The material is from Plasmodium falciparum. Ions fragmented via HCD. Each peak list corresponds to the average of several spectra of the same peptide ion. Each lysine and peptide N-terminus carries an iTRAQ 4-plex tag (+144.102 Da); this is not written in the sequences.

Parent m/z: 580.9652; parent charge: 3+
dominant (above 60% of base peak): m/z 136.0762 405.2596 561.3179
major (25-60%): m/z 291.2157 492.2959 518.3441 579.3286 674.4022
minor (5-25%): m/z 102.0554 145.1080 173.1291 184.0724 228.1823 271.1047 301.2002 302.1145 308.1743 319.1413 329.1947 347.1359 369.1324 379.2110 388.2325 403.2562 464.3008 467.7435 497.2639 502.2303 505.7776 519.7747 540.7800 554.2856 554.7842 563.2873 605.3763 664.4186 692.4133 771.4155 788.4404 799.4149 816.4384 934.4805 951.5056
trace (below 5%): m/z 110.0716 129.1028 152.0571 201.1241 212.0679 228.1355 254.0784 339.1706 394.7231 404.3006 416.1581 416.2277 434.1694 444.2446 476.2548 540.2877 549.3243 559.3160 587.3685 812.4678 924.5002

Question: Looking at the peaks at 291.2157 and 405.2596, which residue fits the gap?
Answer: gap=114.0439; residue=asparagine (N); residue mass=114.0429

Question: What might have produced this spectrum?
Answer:
1. YALSLYS(+79.97)NSLNK [very high]

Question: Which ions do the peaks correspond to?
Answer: 291.2157 is y1+ +K; 405.2596 is y2+ +N; 518.3441 is y3+ +L; 605.3763 is y4+ +S; 308.1743 is b1+ +Y; 379.2110 is b2+ +A; 492.2959 is b3+ +L; 579.3286 is b4+ +S; 692.4133 is b5+ +L; 388.2325 is y2-NH3+; 587.3685 is y4-H2O+; 788.4404 is y6-H3PO4+; 394.7231 is y6-H3PO4++; 951.5056 is y7-H3PO4+; 476.2548 is y7-H3PO4++; 561.3179 is b4-H2O+; 674.4022 is b5-H2O+; 924.5002 is b7-H3PO4+; 464.3008 is a3+; 664.4186 is a5+; 173.1291 is int(LS-CO); 201.1241 is int(LS); 228.1355 is int(LN); 136.0762 is imm. Y; 145.1080 is cleaved tag

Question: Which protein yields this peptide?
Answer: Bifunctional glucose-6-phosphate 1-dehydrogenase/6-phosphogluconolactonase (GluPho, Q8IKU0), residues 324 to 335.

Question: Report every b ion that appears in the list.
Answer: b1, b2, b3, b4 and b5.

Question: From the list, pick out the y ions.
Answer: y1, y2, y3 and y4.

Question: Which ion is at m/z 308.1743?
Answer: The ion observed at m/z 308.1743 is b1+. It represents the first residue (Y), charge 1+.